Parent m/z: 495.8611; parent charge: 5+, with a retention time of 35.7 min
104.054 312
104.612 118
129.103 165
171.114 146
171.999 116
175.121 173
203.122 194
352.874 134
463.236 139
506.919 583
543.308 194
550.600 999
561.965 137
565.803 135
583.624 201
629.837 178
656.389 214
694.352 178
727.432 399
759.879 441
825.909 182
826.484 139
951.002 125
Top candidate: AFRPALAVMMEEEAARELRER
Chance of being right: 90%
PTMs: none
Theoretical neutral mass: 2474.2522 Da
Error: +6.8 ppm
Protein: 1-deoxy-D-xylulose 5-phosphate reductoisomerase (dxr, A0A8S0XZQ8)
Species: Acididesulfobacillus acetoxydans
Neutral mass: 2474.269 Da
Order not fixed by the main ion series: A1-A5, E12-E20
Peaks accounted for:
m/z 104.05: imm M
m/z 171.11: int. AV
m/z 175.12: y1
m/z 463.24: y11+++
m/z 506.92: y12+++
m/z 543.31: b5
m/z 550.60: y13+++
m/z 583.62: y14+++
m/z 629.84: y10++
m/z 656.39: b6
m/z 694.35: y11++
m/z 727.43: b7
m/z 759.88: y12++
m/z 826.48: b8

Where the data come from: Organism: Acididesulfobacillus acetoxydans. Sample conditions: strain: DSM 29876; material: cells; medium: anoxic basal medium with glycerol and yeast extract; time: mid-exponential phase; treatment: nitrate as electron acceptor (20 mM nitrate). Proteolytic enzyme: trypsin. The measurements used Orbitrap Exploris 480 as the mass spectrometer and HCD for fragmentation.